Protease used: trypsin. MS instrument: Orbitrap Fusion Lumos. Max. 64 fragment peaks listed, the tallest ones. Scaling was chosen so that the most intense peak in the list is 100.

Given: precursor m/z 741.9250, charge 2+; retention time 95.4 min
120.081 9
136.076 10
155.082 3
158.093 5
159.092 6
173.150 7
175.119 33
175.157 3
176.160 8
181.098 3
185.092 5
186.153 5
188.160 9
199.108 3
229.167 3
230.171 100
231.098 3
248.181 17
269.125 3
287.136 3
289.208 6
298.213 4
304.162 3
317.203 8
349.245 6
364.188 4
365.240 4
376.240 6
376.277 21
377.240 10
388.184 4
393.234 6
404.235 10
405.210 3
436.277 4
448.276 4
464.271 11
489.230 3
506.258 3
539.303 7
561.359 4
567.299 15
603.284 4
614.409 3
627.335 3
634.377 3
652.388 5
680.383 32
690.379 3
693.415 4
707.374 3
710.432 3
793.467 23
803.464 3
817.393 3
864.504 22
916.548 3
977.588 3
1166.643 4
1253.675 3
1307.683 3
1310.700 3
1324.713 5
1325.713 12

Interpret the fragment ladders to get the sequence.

Precursor m/z 741.9250, charge 2+, neutral mass 1481.835 Da.

Series: y; read from: C-terminus; start: water plus a proton (19.018):
y1 175.119: +156.101 = R
y2 304.162: +129.043 = E
y3 405.210: +101.048 = T
y4 506.258: +101.048 = T
y6 690.379: +184.121 = maybe A + L/I; order not shown
y7 803.464: +113.085 = L/I
y8 916.548: +113.084 = L/I
y10 1166.643: +250.095 = maybe S + Y; order not shown
Final y -> MH+: 316.20 = S with the terminal +229.16

b series, reading in from the N-terminus, initial value a proton (1.007):
b1 317.203: +316.196 = S with the terminal +229.16
b2 404.235: +87.032 = S
b3 567.299: +163.064 = Y
b4 680.383: +113.084 = L/I
b5 793.467: +113.084 = L/I
b6 864.504: +71.037 = A
b7 977.588: +113.084 = L/I

Matched to [TMT6plex]-SSYLLAITTER, 1481.829 Da calc. The mass differences alone cannot distinguish L from I.

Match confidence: 0.99
Annotation: 136.076 [immonium Y], 158.093 [y1-NH3], 175.119 [y1], 230.171 [cleaved tag], 231.098 [internal TE], 287.136 [y2-NH3], 289.208 [a1], 298.213 [internal LLA], 304.162 [y2], 317.203 [b1], 364.188 [internal SYL], 376.240 [a2], 388.184 [y3-NH3], 393.234 [y7-H2O^2], 404.235 [b2], 405.210 [y3], 489.230 [y4-NH3], 506.258 [y4], 539.303 [a3], 567.299 [b3], 652.388 [a4], 680.383 [b4], 690.379 [y6], 793.467 [b5], 803.464 [y7], 864.504 [b6], 916.548 [y8], 977.588 [b7], 1166.643 [y10]